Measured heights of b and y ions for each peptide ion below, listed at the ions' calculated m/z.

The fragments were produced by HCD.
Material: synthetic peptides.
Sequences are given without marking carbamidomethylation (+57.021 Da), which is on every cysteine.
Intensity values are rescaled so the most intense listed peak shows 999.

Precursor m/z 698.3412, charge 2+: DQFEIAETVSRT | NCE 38
120.066  30 <y1+>
244.093  999 <b2+>
276.167  50 <y2+>
363.199  90 <y3+>
391.161  210 <b3+>
462.267  130 <y4+>
520.204  90 <b4+>
563.315  260 <y5+>
633.288  10 <b5+>
692.357  250 <y6+>
763.394  699 <y7+>
876.479  430 <y8+>
1005.521  280 <y9+>
1152.589  240 <y10+>

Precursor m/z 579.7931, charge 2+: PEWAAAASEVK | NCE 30
147.113  160 <y1+>
227.103  999 <b2+>
246.181  180 <y2+>
375.224  40 <y3+>
413.182  260 <b3+>
462.256  120 <y4+>
466.745  30 <y9++>
484.219  180 <b4+>
533.293  150 <y5+>
555.256  100 <b5+>
604.330  280 <y6+>
626.293  50 <b6+>
675.367  450 <y7+>
697.330  60 <b7+>
746.404  559 <y8+>
913.405  20 <b9+>
932.484  929 <y9+>
1012.473  20 <b10+>
1061.526  240 <y10+>

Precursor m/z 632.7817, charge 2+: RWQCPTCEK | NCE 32
147.113  799 <y1+>
276.155  350 <y2+>
316.142  80 <b4++>
343.188  140 <b2+>
397.662  40 <y6++>
415.192  230 <b6++>
436.186  559 <y3+>
471.246  549 <b3+>
537.234  90 <y4+>
631.277  999 <b4+>
634.286  490 <y5+>
728.330  50 <b5+>
794.317  190 <y6+>
829.377  689 <b6+>
922.376  40 <y7+>
989.408  509 <b7+>
1108.455  90 <y8+>
1118.451  699 <b8+>

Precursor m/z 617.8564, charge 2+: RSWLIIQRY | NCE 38
182.081  945 <y1+>
244.140  95 <b2+>
338.182  189 <y2+>
466.241  162 <y3+>
527.319  351 <b8++>
543.304  635 <b4+>
579.325  230 <y4+>
656.388  999 <b5+>
692.409  351 <y5+>
769.472  594 <b6+>
805.493  283 <y6+>
897.531  472 <b7+>
991.572  351 <y7+>
1078.604  459 <y8+>

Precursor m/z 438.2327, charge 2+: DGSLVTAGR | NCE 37
173.056  260 <b2+>
175.119  190 <y1+>
232.140  70 <y2+>
260.088  300 <b3+>
303.178  170 <y3+>
373.172  20 <b4+>
404.225  999 <y4+>
503.294  979 <y5+>
616.378  220 <y6+>
703.410  90 <y7+>
760.431  50 <y8+>

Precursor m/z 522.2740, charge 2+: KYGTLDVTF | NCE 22
166.086  919 <y1+>
267.134  649 <y2+>
292.166  20 <b2+>
366.202  20 <y3+>
389.211  60 <b7++>
439.735  270 <b8++>
450.235  20 <b4+>
481.229  10 <y4+>
563.319  70 <b5+>
678.346  160 <b6+>
777.414  839 <b7+>
878.462  999 <b8+>

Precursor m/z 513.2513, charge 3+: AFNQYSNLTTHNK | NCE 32
147.113  140 <y1+>
219.113  599 <b2+>
250.135  30 <y4++>
261.156  500 <y2+>
300.659  70 <y5++>
333.156  120 <b3+>
357.201  50 <y6++>
398.215  509 <y3+>
414.222  60 <y7++>
457.738  260 <y8++>
461.214  100 <b4+>
499.262  589 <y4+>
539.270  280 <y9++>
600.310  999 <y5+>
603.299  110 <y10++>
624.278  50 <b5+>
660.321  320 <y11++>
713.394  290 <y6+>
733.855  30 <y12++>
825.353  50 <b7+>
827.437  270 <y7+>
914.469  609 <y8+>
1077.532  509 <y9+>

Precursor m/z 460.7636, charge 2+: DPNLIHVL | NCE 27
132.102  999 <y1+>
213.087  390 <b2+>
231.170  280 <y2+>
327.130  310 <b3+>
345.682  210 <b6++>
368.229  719 <y3+>
403.250  749 <y7++>
440.214  340 <b4+>
481.313  819 <y4+>
594.397  410 <y5+>
690.357  180 <b6+>
708.440  609 <y6+>

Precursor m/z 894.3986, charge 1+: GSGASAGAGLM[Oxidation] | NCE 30
166.053  999 <y1+>
279.137  420 <y2+>
336.159  460 <y3+>
407.196  529 <y4+>
431.188  200 <b6+>
464.217  769 <y5+>
535.254  470 <y6+>
559.247  250 <b8+>
616.269  270 <b9+>
622.286  220 <y7+>
693.324  270 <y8+>
729.353  230 <b10+>

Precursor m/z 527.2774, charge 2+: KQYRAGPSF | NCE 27
166.086  90 <y1+>
257.161  60 <b2+>
350.171  100 <y3+>
352.696  20 <b6++>
401.222  100 <b7++>
407.193  30 <y4+>
420.224  20 <b3+>
444.738  280 <b8++>
463.230  50 <y8++>
478.230  30 <y5+>
576.325  60 <b4+>
634.331  90 <y6+>
647.362  50 <b5+>
704.384  80 <b6+>
797.394  779 <y7+>
888.469  40 <b8+>
925.453  999 <y8+>

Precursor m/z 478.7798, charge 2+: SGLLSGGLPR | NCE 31
145.061  30 <b2+>
175.119  20 <y1+>
258.145  420 <b3+>
272.172  60 <y2+>
350.211  10 <y7++>
371.229  30 <b4+>
385.256  10 <y3+>
442.277  60 <y4+>
458.261  10 <b5+>
499.299  350 <y5+>
586.331  999 <y6+>
699.415  400 <y7+>
812.499  20 <y8+>

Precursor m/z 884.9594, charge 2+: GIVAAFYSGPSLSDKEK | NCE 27
147.113  74 <y1+>
171.113  296 <b2+>
270.181  629 <b3+>
276.155  74 <y2+>
341.218  444 <b4+>
404.250  185 <y3+>
412.255  481 <b5+>
519.277  74 <y4+>
559.324  333 <b6+>
605.801  74 <y11++>
606.309  259 <y5+>
679.335  222 <y12++>
714.854  333 <y13++>
719.393  74 <y6+>
722.387  148 <b7+>
750.372  555 <y14++>
799.907  444 <y15++>
809.419  74 <b8+>
866.441  74 <b9+>
903.478  407 <y8+>
960.500  740 <y9+>
1047.532  999 <y10+>
1210.595  999 <y11+>
1357.663  851 <y12+>
1428.701  444 <y13+>
1499.738  296 <y14+>
1598.806  37 <y15+>